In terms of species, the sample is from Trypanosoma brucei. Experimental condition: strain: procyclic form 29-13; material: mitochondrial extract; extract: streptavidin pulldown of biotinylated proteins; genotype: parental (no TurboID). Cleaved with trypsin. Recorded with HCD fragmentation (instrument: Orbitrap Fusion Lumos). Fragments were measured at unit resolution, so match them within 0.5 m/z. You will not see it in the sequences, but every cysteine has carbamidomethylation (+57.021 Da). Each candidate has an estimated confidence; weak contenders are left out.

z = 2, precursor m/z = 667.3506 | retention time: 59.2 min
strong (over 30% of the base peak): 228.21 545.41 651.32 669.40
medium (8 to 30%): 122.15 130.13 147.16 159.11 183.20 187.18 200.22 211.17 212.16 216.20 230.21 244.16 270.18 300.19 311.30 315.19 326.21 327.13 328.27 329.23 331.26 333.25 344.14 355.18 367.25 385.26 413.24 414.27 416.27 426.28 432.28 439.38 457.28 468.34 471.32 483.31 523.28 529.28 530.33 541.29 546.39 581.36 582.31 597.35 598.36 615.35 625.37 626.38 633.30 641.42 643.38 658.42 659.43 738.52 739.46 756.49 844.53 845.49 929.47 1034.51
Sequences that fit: unidentified
Neutral mass: 1332.687 Da